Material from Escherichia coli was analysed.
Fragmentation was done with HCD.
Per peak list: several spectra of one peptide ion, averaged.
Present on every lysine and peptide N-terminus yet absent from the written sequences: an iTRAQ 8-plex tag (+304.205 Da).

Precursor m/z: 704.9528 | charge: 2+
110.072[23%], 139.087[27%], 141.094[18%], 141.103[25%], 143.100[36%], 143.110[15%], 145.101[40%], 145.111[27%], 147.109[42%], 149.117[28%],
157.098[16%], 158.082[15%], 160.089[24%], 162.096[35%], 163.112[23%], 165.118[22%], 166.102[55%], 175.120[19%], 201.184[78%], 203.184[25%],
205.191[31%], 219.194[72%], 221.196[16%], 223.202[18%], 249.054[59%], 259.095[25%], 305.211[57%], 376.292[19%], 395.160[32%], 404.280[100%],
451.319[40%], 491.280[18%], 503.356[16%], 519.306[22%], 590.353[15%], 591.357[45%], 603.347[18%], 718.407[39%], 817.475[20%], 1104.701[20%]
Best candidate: VDGLGVLK
Conf.: highly likely, 90%
Calculated monoisotopic mass: 1407.8911 Da
Share of listed intensity explained: 19%
Backbone bonds with an ion: 3 of 7
Protein: PTS system N,N'-diacetylchitobiose-specific EIIB component (chbB, P69795)
Protein positions: 87-94
Residues whose order the peaks leave open: G3-L7
Fragment ions:
- 305.211: whole tag
- 376.292: a1
- 404.280: b1
- 451.319: y1
- 519.306: b2